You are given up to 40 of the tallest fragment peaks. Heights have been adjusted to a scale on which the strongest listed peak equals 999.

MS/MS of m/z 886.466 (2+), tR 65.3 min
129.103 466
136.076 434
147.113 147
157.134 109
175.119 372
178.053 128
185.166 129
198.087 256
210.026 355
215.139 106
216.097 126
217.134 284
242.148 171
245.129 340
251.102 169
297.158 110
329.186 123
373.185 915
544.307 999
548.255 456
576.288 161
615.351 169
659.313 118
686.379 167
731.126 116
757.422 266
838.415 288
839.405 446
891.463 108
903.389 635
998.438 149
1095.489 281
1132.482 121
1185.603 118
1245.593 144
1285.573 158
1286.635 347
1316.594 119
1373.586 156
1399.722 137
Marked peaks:
147.113,y1
544.307,y5
615.351,y6
686.379,y7
757.422,y8
1185.603,y12
1286.635,y13
1399.722,y14
245.129,b2
373.185,b3
129.103,y1-H2O
217.134,a2
Likeliest peptide: PFQLTADELAAAPAQTK (secure, 99%)
Modifications: none; Elemental formula: C79H126N20O26; Monoisotopic mass: 1770.9152 Da; Order taken from the database: P1-F2, A6-L9, P13-T16

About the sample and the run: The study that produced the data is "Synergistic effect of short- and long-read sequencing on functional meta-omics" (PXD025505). The sample: organism: human gut metagenome; material: feces; clinical group: healthy; extract: protein fraction from sequential DNA/RNA/protein extraction, in-gel tryptic digest. Digested with trypsin. Measured on Q Exactive HF.